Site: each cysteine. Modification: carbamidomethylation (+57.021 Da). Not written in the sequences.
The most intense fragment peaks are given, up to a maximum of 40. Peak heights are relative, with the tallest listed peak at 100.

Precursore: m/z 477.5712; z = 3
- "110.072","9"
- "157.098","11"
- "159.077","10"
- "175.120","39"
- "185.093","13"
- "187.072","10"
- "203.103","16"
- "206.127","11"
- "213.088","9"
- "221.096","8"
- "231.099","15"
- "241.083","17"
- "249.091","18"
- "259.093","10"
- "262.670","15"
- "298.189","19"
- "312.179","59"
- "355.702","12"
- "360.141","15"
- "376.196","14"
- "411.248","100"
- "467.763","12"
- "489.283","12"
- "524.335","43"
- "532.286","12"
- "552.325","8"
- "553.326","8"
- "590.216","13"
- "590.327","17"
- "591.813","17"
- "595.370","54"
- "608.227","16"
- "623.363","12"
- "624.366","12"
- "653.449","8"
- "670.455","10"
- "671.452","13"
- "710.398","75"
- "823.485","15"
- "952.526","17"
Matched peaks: y1 +R (175.120), y2 +H (312.179), y3 +V (411.248), y3^2 (206.127), y4 +L (524.335), y4^2 (262.670), y5 +A (595.370), y5^2 (298.189), y6 +D (710.398), y6^2 (355.702), y7 +I (823.485), y8 +E (952.526), y10^2 +TE (591.813), b2 +M[Oxidation]T (249.091), b5 +TEE (608.227), y8-H2O^2 (467.763), y9-H2O^2 (532.286), b2-CH4SO (185.093), b5-H2O (590.216), a2 (221.096), internal-DA-CO (159.077), internal-DA (187.072), internal-TT (203.103), internal-TE-H2O (213.088), internal-TE (231.099), internal-EE-H2O (241.083), internal-EE (259.093), internal-TEE (360.141), Imm-H (110.072)
Hits: {"M[Oxidation]TTEEIDALVHR": 0.99}
Chemical formula: C59H99N17O22S; Monoisotopic mass: 1429.6871 Da; Intensity explained: 84%; Bond coverage: 9 of 11; Source protein: Methionine aminopeptidase 1D, mitochondrial (METAP1D, Q6UB28); Observed mass: 1429.692 Da

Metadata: Biological source: Homo sapiens. The technique used to fragment the peptides was HCD.